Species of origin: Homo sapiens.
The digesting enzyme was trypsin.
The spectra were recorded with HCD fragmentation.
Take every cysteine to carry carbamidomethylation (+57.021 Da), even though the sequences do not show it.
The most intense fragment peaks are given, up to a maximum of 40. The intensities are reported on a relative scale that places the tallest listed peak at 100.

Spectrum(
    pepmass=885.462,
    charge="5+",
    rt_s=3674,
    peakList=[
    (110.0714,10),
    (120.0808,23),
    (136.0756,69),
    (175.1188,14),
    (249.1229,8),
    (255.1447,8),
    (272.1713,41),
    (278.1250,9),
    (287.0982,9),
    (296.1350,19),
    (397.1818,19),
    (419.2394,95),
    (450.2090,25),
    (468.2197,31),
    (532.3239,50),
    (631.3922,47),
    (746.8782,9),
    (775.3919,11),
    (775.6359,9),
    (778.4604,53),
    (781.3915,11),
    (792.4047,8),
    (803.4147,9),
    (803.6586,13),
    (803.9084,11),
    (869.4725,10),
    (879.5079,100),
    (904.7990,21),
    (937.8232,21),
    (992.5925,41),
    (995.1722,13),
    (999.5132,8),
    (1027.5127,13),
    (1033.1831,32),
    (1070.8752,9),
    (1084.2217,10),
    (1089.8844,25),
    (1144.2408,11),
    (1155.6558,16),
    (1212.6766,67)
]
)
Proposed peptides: {"ASHTAPQVLFSHREPPLELKDTDAAVGDNIGYITFVLFPR picked at isotope +1": 0.65, "ASHTAPQVLFSHREPPLELKDTDAAVGDN(deam)IGYITFVLFPR": 0.25}
Deamidation and a 13C precursor both add about 1 Da.
Protein match: Actin-related protein 2/3 complex subunit 2 (ARPC2, O15144); Protein positions: 191-230
Fragment ions (first sequence): 175.1188 -> y1 | 272.1713 -> y2 | 419.2394 -> y3 | 532.3239 -> y4 | 631.3922 -> y5 | 778.4604 -> y6 | 879.5079 -> y7 | 992.5925 -> y8 | 1155.6558 -> y9 | 1212.6766 -> y10 | 296.1350 -> b3 | 397.1818 -> b4 | 468.2197 -> b5 | 792.4047 -> b8 | 781.3915 -> b14++ | 999.5132 -> b18++ | 904.7990 -> b25+++ | 937.8232 -> b26+++ | 995.1722 -> b28+++ | 1033.1831 -> b29+++ | 1070.8752 -> b30+++ | 1089.8844 -> b31+++ | 1144.2408 -> b32+++ | 255.1447 -> y2-NH3 | 278.1250 -> b3-H2O | 450.2090 -> b5-H2O | 249.1229 -> int. TF | 287.0982 -> int. GDN | 110.0714 -> H immonium | 120.0808 -> F immonium | 136.0756 -> Y immonium